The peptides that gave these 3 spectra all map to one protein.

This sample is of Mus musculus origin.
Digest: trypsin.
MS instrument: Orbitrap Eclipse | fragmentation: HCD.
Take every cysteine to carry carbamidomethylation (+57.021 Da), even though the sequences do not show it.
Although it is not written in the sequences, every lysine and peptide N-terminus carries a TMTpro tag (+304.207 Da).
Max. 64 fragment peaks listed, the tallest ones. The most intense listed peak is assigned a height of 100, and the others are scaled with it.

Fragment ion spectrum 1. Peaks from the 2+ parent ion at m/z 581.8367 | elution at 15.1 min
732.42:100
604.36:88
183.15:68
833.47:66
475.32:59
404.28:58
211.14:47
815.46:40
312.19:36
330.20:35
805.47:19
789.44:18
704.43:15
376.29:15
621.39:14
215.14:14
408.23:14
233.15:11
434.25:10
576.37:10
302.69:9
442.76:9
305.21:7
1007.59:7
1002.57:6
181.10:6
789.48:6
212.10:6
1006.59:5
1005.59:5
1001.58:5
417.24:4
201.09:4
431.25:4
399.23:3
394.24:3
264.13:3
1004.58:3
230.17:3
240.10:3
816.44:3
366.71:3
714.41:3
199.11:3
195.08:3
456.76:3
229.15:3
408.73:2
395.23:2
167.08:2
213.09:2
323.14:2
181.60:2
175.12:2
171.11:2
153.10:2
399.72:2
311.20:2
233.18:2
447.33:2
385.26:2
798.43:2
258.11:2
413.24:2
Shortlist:
1) VAEQTPLT (secure)
Identified fragments: [(233.15, "y(2)"), (330.20, "y(3)"), (431.25, "y(4)"), (404.28, "b(1)"), (475.32, "b(2)"), (604.36, "b(3)"), (732.42, "b(4)"), (833.47, "b(5)"), (215.14, "y(2)-H2O"), (312.19, "y(3)-H2O"), (413.24, "y(4)-H2O"), (714.41, "b(4)-H2O"), (815.46, "b(5)-H2O"), (816.44, "b(5)-NH3"), (376.29, "a(1)"), (447.33, "a(2)"), (576.37, "a(3)"), (704.43, "a(4)"), (805.47, "a(5)"), (171.11, "int(TP-CO)"), (181.10, "int(TP-H2O)"), (183.15, "int(PL-CO)"), (199.11, "int(TP)"), (201.09, "int(AE)"), (211.14, "int(PL)"), (240.10, "int(EQ-H2O)"), (258.11, "int(EQ)"), (305.21, "intact tag")]

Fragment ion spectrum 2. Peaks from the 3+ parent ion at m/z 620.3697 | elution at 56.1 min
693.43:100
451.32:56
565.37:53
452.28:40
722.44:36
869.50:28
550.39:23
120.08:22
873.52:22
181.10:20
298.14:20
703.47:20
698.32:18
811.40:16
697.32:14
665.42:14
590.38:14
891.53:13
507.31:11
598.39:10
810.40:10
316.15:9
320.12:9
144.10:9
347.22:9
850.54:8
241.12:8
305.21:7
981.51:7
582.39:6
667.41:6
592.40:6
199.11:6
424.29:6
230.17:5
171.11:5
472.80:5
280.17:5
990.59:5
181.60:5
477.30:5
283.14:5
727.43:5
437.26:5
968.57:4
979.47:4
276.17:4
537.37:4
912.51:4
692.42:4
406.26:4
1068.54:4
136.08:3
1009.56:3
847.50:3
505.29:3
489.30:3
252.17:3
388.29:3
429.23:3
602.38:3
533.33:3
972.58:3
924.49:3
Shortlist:
1) FIQPTVFGDVK (secure)
Identified fragments: [(451.32, "y(1)"), (550.39, "y(2)"), (665.42, "y(3)"), (722.44, "y(4)"), (869.50, "y(5)"), (968.57, "y(6)"), (452.28, "b(1)"), (565.37, "b(2)"), (693.43, "b(3)"), (891.53, "b(5)"), (990.59, "b(6)"), (873.52, "b(5)-H2O"), (972.58, "b(6)-H2O"), (424.29, "a(1)"), (537.37, "a(2)"), (171.11, "int(PT-CO)"), (181.10, "int(PT-H2O)"), (199.11, "int(PT)"), (320.12, "int(FGD)"), (120.08, "imm F"), (305.21, "intact tag")]

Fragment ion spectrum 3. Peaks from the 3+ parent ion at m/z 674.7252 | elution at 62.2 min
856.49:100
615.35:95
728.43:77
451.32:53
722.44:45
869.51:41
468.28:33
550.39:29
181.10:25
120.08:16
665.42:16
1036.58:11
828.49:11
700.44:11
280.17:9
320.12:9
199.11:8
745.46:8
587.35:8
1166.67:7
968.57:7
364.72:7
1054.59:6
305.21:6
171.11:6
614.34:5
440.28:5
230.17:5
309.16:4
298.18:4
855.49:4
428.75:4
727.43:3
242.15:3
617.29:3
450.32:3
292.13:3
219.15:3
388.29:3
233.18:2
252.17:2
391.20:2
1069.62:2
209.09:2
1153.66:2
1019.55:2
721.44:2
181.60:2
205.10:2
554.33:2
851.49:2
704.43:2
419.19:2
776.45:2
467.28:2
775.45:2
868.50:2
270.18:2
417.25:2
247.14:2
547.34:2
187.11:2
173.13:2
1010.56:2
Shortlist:
1) YFIQPTVFGDVK (secure)
Identified fragments: [(451.32, "y(1)"), (550.39, "y(2)"), (665.42, "y(3)"), (722.44, "y(4)"), (869.51, "y(5)"), (968.57, "y(6)"), (1069.62, "y(7)"), (1166.67, "y(8)"), (468.28, "b(1)"), (615.35, "b(2)"), (728.43, "b(3)"), (856.49, "b(4)"), (1054.59, "b(6)"), (1153.66, "b(7)"), (704.43, "y(4)-H2O"), (851.49, "y(5)-H2O"), (1036.58, "b(6)-H2O"), (440.28, "a(1)"), (587.35, "a(2)"), (700.44, "a(3)"), (828.49, "a(4)"), (171.11, "int(PT-CO)"), (181.10, "int(PT-H2O)"), (199.11, "int(PT)"), (205.10, "int(FG)"), (219.15, "int(VF-CO)"), (242.15, "int(IQ)"), (247.14, "int(VF)"), (280.17, "int(PTV-H2O)"), (298.18, "int(PTV)"), (320.12, "int(FGD)"), (419.19, "int(VFGD)"), (617.29, "int(PTVFGD)"), (120.08, "imm F"), (305.21, "intact tag")]

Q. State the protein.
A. Aldehyde dehydrogenase, mitochondrial (Aldh2, P47738).

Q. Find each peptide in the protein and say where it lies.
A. VAEQTPLT (212-219), YFIQPTVFGDVK (398-409), FIQPTVFGDVK (399-409).

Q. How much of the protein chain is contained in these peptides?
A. That is 20 of 519 residues, so 4%.